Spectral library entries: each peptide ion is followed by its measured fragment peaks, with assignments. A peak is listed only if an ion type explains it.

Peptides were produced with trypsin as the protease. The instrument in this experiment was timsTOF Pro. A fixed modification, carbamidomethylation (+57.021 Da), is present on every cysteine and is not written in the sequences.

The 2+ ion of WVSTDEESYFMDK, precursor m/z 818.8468
258.16   28% "a2"
262.14   3% "y2"
286.15   11% "b2"
373.19   5% "b3"
393.18   11% "y3"
540.24   26% "y4"
703.31   16% "y5"
790.34   24% "y6"
847.34   4% "b7"
919.38   21% "y7"
1030.41   8% "y8-H2O"
1048.43   14% "y8"
1163.45   22% "y9"
1246.49   7% "y10-H2O"
1264.50   18% "y10"
1351.53   100% "y11"
1450.60   14% "y12"
1636.68   18% "precursor"
Reliability: high, 99%

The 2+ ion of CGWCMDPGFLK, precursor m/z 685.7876
302.15   15% "int PGF"
376.14   15% "a3"
404.14   27% "b3"
407.10   6% "int CMD"
407.26   6% "y3"
415.23   18% "int PGFL"
464.28   10% "y4"
561.34   100% "y5"
564.17   20% "b4"
676.36   10% "y6"
695.20   6% "b5"
807.40   25% "y7"
810.23   28% "b6"
950.40   5% "y8-NH3"
967.43   74% "y8"
1210.54   12% "y10"
Reliability: high, 99%

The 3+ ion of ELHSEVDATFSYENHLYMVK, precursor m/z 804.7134
362.18   16% "b3-H2O"
380.19   12% "b3"
540.28   22% "y4"
596.27   15% "b5"
653.36   15% "y5"
677.32   8% "b6-H2O"
695.33   10% "b6"
790.43   9% "y6"
810.36   10% "b7"
863.39   10% "b8-H2O"
871.87   11% "b15-NH3^2"
880.39   30% "b15^2"
904.47   27% "y7"
964.43   48% "b9-H2O"
982.44   22% "b9"
1033.51   29% "y8"
1179.54   8% "y9-NH3"
1196.58   8% "y9"
1198.54   14% "b11-H2O"
1283.61   14% "y10"
1430.67   19% "y11"
1872.83   14% "b16"
2032.93   28% "y17"
2151.98   41% "y18-H2O"
2166.95   33% "b18"
2169.98   100% "y18"
2412.12   62% "precursor"
Reliability: high, 99%